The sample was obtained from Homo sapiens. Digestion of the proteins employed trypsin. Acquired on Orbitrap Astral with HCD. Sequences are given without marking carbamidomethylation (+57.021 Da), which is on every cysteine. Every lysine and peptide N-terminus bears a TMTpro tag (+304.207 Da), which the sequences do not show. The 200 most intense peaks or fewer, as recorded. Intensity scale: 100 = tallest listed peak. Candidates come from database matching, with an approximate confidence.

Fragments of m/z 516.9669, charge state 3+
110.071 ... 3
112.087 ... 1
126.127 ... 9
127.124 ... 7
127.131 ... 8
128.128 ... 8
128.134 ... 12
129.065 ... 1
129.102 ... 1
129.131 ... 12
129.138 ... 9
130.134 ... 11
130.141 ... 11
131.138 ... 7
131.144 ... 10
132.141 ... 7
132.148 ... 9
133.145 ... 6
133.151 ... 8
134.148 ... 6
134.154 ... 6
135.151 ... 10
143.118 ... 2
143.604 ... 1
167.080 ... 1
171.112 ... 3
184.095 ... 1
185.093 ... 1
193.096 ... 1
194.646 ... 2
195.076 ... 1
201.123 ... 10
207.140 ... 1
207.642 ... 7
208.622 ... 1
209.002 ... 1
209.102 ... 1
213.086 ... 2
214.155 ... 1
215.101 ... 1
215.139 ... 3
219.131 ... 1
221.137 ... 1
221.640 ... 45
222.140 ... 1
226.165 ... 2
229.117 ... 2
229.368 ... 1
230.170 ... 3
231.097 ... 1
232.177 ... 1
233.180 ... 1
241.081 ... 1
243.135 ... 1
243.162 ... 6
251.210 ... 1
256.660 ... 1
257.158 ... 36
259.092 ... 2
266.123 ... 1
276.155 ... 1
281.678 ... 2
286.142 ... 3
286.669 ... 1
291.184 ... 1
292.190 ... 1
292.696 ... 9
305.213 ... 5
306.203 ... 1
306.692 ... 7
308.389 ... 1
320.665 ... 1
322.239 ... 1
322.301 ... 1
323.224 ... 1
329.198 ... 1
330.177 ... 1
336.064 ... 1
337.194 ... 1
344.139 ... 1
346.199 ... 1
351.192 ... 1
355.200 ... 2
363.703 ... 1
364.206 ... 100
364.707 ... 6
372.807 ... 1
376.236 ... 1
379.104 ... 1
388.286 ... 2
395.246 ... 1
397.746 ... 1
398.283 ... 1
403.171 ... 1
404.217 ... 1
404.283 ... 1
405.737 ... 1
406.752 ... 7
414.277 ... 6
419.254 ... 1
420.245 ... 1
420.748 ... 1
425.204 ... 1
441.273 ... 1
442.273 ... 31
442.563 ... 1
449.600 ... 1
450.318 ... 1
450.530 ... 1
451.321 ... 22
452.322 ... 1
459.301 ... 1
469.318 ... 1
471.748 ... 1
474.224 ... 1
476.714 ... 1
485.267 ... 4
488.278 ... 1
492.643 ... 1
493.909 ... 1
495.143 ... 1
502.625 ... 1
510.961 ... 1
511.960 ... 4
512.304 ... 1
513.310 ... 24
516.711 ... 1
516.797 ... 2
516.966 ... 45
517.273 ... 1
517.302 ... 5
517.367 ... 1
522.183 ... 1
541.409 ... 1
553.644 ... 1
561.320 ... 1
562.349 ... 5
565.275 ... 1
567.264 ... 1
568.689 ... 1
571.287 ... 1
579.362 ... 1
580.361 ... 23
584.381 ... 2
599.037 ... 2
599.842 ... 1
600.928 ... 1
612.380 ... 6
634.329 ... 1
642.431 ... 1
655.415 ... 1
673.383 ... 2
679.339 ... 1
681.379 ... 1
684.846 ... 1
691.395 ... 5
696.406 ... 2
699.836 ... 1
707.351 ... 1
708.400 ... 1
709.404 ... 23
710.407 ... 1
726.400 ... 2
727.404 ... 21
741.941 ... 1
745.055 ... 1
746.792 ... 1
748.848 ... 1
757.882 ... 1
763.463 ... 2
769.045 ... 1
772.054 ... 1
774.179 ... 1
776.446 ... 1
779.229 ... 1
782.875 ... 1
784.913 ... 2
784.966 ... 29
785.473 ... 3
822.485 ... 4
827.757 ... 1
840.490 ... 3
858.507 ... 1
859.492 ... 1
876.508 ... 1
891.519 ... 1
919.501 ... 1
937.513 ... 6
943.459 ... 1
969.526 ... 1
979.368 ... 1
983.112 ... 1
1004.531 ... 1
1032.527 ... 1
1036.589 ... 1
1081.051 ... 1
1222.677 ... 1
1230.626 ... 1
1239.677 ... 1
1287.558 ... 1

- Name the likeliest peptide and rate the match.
  HAVDIEEK (very strong, 99%)

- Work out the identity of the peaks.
  * 110.071 = imm H
* 126.127 = reporter ion
* 127.124 = reporter ion
* 127.131 = reporter ion
* 128.128 = reporter ion
* 128.134 = reporter ion
* 129.131 = reporter ion
* 129.138 = reporter ion
* 130.134 = reporter ion
* 130.141 = reporter ion
* 131.138 = reporter ion
* 131.144 = reporter ion
* 132.141 = reporter ion
* 132.148 = reporter ion
* 133.145 = reporter ion
* 133.151 = reporter ion
* 134.148 = reporter ion
* 134.154 = reporter ion
* 135.151 = reporter ion
* 143.118 = internal AV-CO
* 171.112 = internal AV
* 201.123 = internal DI-CO
* 215.101 = internal VD
* 215.139 = internal IE-CO
* 221.640 = b1++
* 222.140 = b1++ iso1
* 226.165 = y1++
* 229.117 = internal DI
* 231.097 = internal EE-CO
* 241.081 = internal EE-H2O
* 243.135 = internal IE
* 257.158 = b2++
* 259.092 = internal EE
* 281.678 = y2-H2O++
* 305.213 = intact tag
* 306.692 = b3++
* 346.199 = y3-H2O++
* 364.206 = b4++
* 364.707 = b4++ iso1
* 414.277 = a1+
* 442.273 = b1+
* 451.321 = y1+
* 452.322 = y1+ iso1
* 485.267 = b6++
* 510.961 = p-H2O+++
* 513.310 = b2+
* 516.966 = p+++
* 517.302 = p+++ iso1
* 562.349 = y2-H2O+
* 580.361 = y2+
* 584.381 = a3+
* 612.380 = b3+
* 691.395 = y3-H2O+
* 709.404 = y3+
* 710.407 = y3+ iso1
* 727.404 = b4+
* 822.485 = y4+
* 840.490 = b5+
* 919.501 = y5-H2O+
* 937.513 = y5+
* 969.526 = b6+
* 1036.589 = y6+

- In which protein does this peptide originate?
  Septin-4 (SEPTIN4, O43236), residues 191 to 198.

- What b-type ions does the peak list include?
  b1, b2, b3, b4, b5 and b6.

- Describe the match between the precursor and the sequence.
  The error is -1.0 ppm, given a calculated m/z of 516.9674.